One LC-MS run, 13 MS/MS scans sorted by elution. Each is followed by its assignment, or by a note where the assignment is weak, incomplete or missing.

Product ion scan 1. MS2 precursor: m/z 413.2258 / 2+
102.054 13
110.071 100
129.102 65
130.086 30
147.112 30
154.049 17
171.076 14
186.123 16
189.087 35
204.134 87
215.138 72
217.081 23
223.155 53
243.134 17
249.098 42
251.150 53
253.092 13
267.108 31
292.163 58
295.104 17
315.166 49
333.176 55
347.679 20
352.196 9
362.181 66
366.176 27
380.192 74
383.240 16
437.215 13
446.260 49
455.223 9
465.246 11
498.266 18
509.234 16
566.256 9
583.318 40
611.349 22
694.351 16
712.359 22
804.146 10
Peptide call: LEHIEGK [99%]
Mass error: -2.6 ppm; Observed mass: 824.437 Da
Marked peaks: 102.054 imm(E), 110.071 imm(H), 129.102 y1-18, 130.086 y1-17, 147.112 y1, 186.123 y2-18, 204.134 y2, 215.138 a2, 223.155 internal HI-28, 243.134 b2, 249.098 internal EH-18, 251.150 internal HI, 267.108 internal EH, 292.163 y5^2, 315.166 y3-18, 333.176 y3, 347.679 y6-18^2, 352.196 a3, 362.181 b3-18, 380.192 b3, 437.215 internal HIEG, 446.260 y4, 509.234 internal EHIE, 583.318 y5, 694.351 y6-18, 712.359 y6

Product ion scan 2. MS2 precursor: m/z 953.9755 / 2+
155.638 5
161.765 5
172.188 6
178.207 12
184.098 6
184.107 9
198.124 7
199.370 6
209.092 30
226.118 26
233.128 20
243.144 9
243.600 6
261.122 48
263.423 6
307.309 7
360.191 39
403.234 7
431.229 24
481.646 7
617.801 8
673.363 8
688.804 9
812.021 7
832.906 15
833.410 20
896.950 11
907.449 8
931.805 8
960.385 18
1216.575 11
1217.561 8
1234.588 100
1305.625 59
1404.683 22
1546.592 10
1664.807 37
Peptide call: NKPYVAPTENTNSTDKK [90%]
Mass error: -3.5 ppm; Observed mass: 1905.936 Da
Marked peaks: 226.118 b2-17, 233.128 internal PY-28, 243.144 b2, 261.122 internal PY, 360.191 internal PYV, 431.229 internal PYVA, 617.801 y11^2, 673.363 b6, 832.906 y15^2, 833.410 y15^2+i, 896.950 y16^2, 907.449 y8, 1216.575 y11-18, 1217.561 y11-17, 1234.588 y11, 1305.625 y12, 1404.683 y13, 1664.807 y15

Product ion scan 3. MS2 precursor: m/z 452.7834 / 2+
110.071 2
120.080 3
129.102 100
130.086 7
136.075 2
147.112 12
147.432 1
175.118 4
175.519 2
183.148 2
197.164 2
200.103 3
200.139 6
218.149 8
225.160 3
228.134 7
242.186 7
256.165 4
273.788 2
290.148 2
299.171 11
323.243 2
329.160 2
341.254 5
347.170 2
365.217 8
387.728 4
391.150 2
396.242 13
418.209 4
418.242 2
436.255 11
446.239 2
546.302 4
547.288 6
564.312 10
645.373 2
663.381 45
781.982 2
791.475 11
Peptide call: LKVQAFAK [99%]
Mass error: -2.1 ppm; Observed mass: 903.552 Da
Marked peaks: 120.080 imm(F), 129.102 y1-18, 130.086 y1-17, 147.112 y1, 200.103 internal QA, 200.139 y2-18, 218.149 y2, 225.160 b2-17, 228.134 internal VQ, 242.186 b2, 290.148 internal AFA, 299.171 internal VQA, 323.243 b3-18, 341.254 b3, 347.170 internal QAF, 365.217 y3, 387.728 y7-17^2, 396.242 y7^2, 418.209 internal QAFA, 418.242 y4-18, 436.255 y4, 446.239 internal VQAF, 547.288 y5-17, 564.312 y5, 663.381 y6, 791.475 y7

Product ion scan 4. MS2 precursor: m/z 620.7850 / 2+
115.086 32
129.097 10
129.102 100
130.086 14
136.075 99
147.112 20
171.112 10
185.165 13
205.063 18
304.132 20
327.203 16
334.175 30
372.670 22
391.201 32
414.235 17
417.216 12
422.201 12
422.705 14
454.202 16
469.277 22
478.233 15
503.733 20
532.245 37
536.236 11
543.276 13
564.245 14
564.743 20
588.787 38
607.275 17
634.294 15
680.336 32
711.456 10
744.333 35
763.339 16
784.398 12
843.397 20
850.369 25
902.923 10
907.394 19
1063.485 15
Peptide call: LGYYHESPM[+15.9949]K [99%]
Mass error: -3.2 ppm; Observed mass: 1239.555 Da
Marked peaks: 129.102 y1-18, 130.086 y1-17, 136.075 imm(Y), 147.112 y1, 171.112 b2, 327.203 y3-64, 334.175 b3, 372.670 y6^2, 391.201 y3, 414.235 y4-64, 422.201 y7-64^2, 454.202 y7^2, 478.233 y4, 532.245 y9-64^2, 543.276 y5-64, 564.245 y9^2, 588.787 p-64^2, 607.275 y5, 634.294 b5, 680.336 y6-64, 744.333 y6, 763.339 b6, 843.397 y7-64, 850.369 b7, 907.394 y7, 1063.485 y9-64

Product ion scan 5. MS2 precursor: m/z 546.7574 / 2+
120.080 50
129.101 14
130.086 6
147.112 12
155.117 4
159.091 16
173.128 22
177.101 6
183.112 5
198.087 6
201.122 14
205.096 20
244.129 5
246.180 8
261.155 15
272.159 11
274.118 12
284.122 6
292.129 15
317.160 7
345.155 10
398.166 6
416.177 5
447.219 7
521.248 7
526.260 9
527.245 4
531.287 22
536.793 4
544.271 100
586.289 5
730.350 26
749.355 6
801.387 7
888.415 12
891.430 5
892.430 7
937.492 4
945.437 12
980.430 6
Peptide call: FGSAWPGENK [99%]
Mass error: -3.1 ppm; Observed mass: 1091.500 Da
Marked peaks: 120.080 imm(F), 129.101 y1-18, 130.086 y1-17, 147.112 y1, 159.091 imm(W), 177.101 a2, 205.096 b2, 244.129 y2-17, 261.155 y2, 274.118 b3-18, 284.122 internal PGE, 292.129 b3, 345.155 b4-18, 398.166 internal PGEN, 447.219 y4, 526.260 y5-18, 527.245 y5-17, 544.271 y5, 730.350 y6, 801.387 y7, 888.415 y8, 945.437 y9

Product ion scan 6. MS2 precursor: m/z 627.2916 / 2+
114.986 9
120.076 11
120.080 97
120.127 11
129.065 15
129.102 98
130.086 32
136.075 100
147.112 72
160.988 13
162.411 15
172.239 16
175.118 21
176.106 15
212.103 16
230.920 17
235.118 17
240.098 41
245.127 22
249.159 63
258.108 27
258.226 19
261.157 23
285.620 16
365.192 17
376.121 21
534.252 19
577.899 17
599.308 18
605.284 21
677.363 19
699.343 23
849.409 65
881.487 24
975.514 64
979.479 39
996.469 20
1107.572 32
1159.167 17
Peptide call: EQFPFASADNK [99%]
Mass error: -3.0 ppm; Observed mass: 1252.569 Da
Marked peaks: 120.080 imm(F), 129.102 y1-18, 130.086 y1-17, 147.112 y1, 240.098 b2-18, 258.108 b2, 261.157 y2, 534.252 y5, 605.284 y6, 849.409 y8, 996.469 y9

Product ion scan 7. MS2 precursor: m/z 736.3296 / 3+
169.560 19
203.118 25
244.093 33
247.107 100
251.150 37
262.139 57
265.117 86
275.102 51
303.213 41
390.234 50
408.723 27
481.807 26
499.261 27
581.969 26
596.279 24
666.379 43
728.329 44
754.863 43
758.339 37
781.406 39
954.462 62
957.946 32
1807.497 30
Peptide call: EYENYSSKDYFDYIKDK [90%]
Mass error: -3.3 ppm; Observed mass: 2205.967 Da
Marked peaks: 244.093 internal EN, 262.139 y2, 265.117 a2, 275.102 b2-18, 390.234 y3, 666.379 y5, 754.863 y12^2, 781.406 y6, 957.946 y15^2

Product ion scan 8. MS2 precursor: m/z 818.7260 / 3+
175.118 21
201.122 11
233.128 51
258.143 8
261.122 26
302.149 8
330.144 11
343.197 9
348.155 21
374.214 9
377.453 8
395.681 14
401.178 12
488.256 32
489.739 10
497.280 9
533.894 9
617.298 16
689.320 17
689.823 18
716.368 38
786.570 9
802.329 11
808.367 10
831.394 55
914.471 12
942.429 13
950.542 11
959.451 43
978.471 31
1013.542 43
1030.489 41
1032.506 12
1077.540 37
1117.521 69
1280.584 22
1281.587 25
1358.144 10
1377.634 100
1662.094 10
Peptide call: KM[+15.9949]NAM[+15.9949]ISLGVPYSAQDVENAQR [99%]
Mass error: -4.8 ppm; Observed mass: 2453.156 Da
Marked peaks: 175.118 y1, 201.122 internal IS, 233.128 internal PY-28, 258.143 internal SLG, 261.122 internal PY, 330.144 internal PYS-18, 348.155 internal PYS, 374.214 y3, 395.681 b7-18^2, 488.256 y4, 489.739 b9^2, 617.298 y5, 689.320 y12^2, 689.823 y12^2+i, 716.368 y6, 808.367 b7, 831.394 y7, 914.471 b9-64, 942.429 y8-17, 959.451 y8, 978.471 b9, 1013.542 b10-64, 1030.489 y9, 1077.540 b10, 1117.521 y10, 1280.584 y11, 1281.587 y11+i, 1377.634 y12

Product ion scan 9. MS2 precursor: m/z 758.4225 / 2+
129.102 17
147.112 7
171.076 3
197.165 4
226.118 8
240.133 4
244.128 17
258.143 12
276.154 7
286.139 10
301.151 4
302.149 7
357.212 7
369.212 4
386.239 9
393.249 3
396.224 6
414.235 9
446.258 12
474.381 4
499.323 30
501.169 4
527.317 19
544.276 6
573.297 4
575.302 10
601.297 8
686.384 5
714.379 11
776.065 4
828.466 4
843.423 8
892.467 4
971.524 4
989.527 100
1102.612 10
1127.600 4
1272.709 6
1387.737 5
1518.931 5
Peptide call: KDGLIPGFIEGIEK [99%]
Mass error: -2.6 ppm; Observed mass: 1514.830 Da
Marked peaks: 129.102 y1-18, 147.112 y1, 226.118 b2-18, 244.128 b2, 258.143 y2-18, 276.154 y2, 286.139 internal DGL, 301.151 b3, 302.149 internal PGF, 386.239 a4, 396.224 b4-18, 414.235 b4, 446.258 y4, 499.323 a5, 527.317 b5, 544.276 internal PGFIE, 575.302 y5, 601.297 internal PGFIEG, 828.466 b8, 892.467 y8, 971.524 y9-18, 989.527 y9, 1102.612 y10, 1127.600 b11, 1272.709 y12, 1387.737 y13

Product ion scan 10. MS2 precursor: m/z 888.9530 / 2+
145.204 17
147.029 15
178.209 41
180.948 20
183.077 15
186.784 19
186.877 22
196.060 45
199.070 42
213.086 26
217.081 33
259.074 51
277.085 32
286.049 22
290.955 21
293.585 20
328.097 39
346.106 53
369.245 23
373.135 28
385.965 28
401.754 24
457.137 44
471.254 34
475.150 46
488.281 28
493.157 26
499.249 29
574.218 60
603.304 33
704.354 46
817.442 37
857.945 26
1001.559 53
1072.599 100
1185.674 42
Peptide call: EM[+15.9949]SEVLAIALTDQNVK [99%]
Mass error: -3.4 ppm; Observed mass: 1775.891 Da
Marked peaks: 199.070 internal SE-18, 213.086 b2-64, 217.081 internal SE, 259.074 b2-18, 277.085 b2, 346.106 b3-18, 369.245 internal LAIA, 471.254 y4-17, 475.150 b4-18, 488.281 y4, 493.157 b4, 574.218 b5-18, 603.304 y5, 704.354 y6, 817.442 y7, 1001.559 y9, 1072.599 y10, 1185.674 y11

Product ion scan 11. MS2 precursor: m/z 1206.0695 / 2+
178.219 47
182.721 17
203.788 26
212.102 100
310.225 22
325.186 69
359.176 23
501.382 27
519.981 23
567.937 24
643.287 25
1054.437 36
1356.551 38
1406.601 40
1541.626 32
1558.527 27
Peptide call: ALFPNITLANTSNSDDSEVM[+15.9949]QK [60%]
Observed mass: 2410.124 Da
Marked peaks: 1054.437 y9, 1356.551 y12, 1406.601 y13-64, 1541.626 y14

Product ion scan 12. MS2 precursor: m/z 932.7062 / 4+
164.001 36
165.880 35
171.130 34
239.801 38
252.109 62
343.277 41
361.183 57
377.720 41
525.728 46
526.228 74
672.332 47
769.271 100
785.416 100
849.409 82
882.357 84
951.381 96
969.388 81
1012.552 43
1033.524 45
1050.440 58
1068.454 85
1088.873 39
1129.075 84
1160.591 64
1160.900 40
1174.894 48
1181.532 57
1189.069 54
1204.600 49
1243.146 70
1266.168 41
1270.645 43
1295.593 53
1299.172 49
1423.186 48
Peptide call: HNEDGSELSVLNLGPTHPATHGIFQNILLM[+15.9949]DGER [90%]
Mass error: -2.8 ppm; Observed mass: 3726.796 Da
Marked peaks: 252.109 b2, 361.183 y3, 525.728 b10-18^2, 672.332 y6-64, 769.271 b7, 785.416 y7-64, 849.409 y7, 882.357 b8, 951.381 b9-18, 969.388 b9, 1050.440 b10-18, 1068.454 b10, 1160.591 y21^2, 1181.532 b11, 1189.069 b23^2, 1204.600 y10, 1295.593 b12

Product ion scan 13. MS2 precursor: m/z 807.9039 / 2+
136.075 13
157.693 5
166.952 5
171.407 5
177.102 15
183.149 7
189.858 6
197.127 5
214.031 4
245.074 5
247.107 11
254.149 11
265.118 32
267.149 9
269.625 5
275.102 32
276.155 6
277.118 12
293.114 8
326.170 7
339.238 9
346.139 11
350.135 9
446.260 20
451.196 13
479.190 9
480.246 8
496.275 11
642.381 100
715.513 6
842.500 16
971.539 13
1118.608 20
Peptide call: EYGFFESIPVGLEK [99%]
Mass error: -2.8 ppm; Observed mass: 1613.793 Da
Marked peaks: 136.075 imm(Y), 197.127 internal PV, 254.149 internal PVG, 265.118 a2, 275.102 b2-18, 276.155 y2, 277.118 internal FE, 293.114 b2, 350.135 b3, 446.260 y4, 479.190 b4-18, 496.275 internal PVGLE, 642.381 y6, 842.500 y8, 971.539 y9, 1118.608 y10

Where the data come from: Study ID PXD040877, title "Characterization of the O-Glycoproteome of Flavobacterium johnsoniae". The material is from Flavobacterium johnsoniae UW101. Conditions of this sample: strain: UW101; extract: SDS-PAGE gel bands, trypsin digest. Peptides were generated by digestion with trypsin. Acquisition was done on Orbitrap Fusion Lumos.